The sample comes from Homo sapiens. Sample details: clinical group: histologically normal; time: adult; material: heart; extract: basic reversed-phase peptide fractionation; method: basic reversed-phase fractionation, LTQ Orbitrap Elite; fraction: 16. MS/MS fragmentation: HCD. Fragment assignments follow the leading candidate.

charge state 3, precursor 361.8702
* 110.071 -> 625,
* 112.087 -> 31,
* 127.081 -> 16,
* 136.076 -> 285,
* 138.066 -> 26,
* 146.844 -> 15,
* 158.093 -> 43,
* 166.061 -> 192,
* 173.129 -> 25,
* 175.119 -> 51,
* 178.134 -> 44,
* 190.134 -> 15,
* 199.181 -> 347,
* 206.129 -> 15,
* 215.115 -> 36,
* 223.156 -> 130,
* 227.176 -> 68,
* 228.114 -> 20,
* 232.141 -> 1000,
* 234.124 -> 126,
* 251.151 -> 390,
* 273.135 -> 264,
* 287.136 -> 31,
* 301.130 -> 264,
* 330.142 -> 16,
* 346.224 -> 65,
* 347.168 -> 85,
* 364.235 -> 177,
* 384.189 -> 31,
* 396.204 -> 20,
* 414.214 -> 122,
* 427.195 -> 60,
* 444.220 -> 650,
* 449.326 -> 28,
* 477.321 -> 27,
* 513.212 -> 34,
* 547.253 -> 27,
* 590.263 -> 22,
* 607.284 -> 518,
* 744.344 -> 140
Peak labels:
175.119: y1 +R
232.141: y2 +G
347.168: y3 +D
444.220: y4 +P
607.284: y5 +Y
744.344: y6 +H
227.176: b2 +LL
477.321: b4 +LH
158.093: y1-NH3
215.115: y2-NH3
330.142: y3-NH3
427.195: y4-NH3
590.263: y5-NH3
199.181: a2
449.326: a4
223.156: int. LH-CO
251.151: int. LH
273.135: int. HY-CO
301.130: int. HY
364.235: int. LLH
414.214: int. LHY
513.212: int. HYPD
110.071: immonium H
112.087: immonium R-NH3
136.076: immonium Y
Match: LLLHYPDGR (prob. 0.99)
Modifications: none; Elemental formula: C50H78N14O13; Monoisotopic mass: 1082.5873 Da; Bonds covered: 7 of 8; Residues whose order the peaks leave open: none